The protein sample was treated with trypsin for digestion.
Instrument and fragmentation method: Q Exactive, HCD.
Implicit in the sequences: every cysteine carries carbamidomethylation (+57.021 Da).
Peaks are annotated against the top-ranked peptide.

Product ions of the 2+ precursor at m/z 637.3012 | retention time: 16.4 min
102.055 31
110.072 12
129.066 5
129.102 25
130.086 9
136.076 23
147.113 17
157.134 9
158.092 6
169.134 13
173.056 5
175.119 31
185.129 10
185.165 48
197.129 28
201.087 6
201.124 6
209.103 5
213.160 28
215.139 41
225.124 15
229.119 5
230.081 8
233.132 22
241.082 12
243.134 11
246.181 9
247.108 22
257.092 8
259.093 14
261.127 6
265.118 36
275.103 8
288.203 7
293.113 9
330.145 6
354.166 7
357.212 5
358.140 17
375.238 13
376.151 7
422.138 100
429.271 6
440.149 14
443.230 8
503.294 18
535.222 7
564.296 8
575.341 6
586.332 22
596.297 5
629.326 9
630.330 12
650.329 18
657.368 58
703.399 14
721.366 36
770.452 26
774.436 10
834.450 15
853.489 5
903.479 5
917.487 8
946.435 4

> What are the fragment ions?
175.119 is y1 +R; 288.203 is y2 +L; 375.238 is y3 +S; 503.294 is y4 +Q; 650.329 is y5 +M[Oxidation]; 721.366 is y6 +A; 834.450 is y7 +I; 293.113 is b2 +EY; 440.149 is b3 +M[Oxidation]; 158.092 is y1-NH3; 586.332 is y5-CH4SO; 657.368 is y6-CH4SO; 770.452 is y7-CH4SO; 917.487 is y8-CH4SO; 275.103 is b2-H2O; 376.151 is b3-CH4SO; 422.138 is b3-H2O; 535.222 is b4-H2O; 102.055 is a1; 265.118 is a2; 136.076 is imm(Y)

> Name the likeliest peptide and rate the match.
#1 EYM[Oxidation]IAM[Oxidation]QSLR (very strong, 99%)
Looks chimeric with: ELEEAGATVEVK, charge 2, m/z 637.83; its peaks: 147.113 is y1; 243.134 is b2; 246.181 is y2; 575.341 is y5; 703.399 is y7; 774.436 is y8; 903.479 is y9